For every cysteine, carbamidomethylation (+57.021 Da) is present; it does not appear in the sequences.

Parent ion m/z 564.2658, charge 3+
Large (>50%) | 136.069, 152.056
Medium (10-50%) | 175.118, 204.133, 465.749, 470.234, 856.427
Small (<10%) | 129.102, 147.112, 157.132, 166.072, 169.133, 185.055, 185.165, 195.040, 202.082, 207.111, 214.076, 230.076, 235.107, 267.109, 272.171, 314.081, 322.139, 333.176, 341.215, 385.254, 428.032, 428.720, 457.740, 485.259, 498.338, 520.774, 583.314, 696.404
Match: DNNGSYALCLLHEGK (prob. 99%)
PTMs: only the fixed ones | Chemical formula: C71H111N21O25S | Precursor mass error: -1.5 ppm | Order taken from the database: D1-N2, N3-Y6
Identified fragments: {"147.112": "y1", "204.133": "y2", "333.176": "y3", "470.234": "y4", "583.314": "y5", "696.404": "y6", "856.427": "y7", "428.720": "y7++", "485.259": "y8++", "520.774": "y9++", "230.076": "b2", "129.102": "y1-H2O", "202.082": "a2", "322.139": "int. SYA"}

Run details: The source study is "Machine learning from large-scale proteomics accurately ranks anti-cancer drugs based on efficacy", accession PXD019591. The sample was sourced from Homo sapiens. The sample: material: cancer cell line. Cleavage enzyme: trypsin. Which instrument? Q Exactive Plus.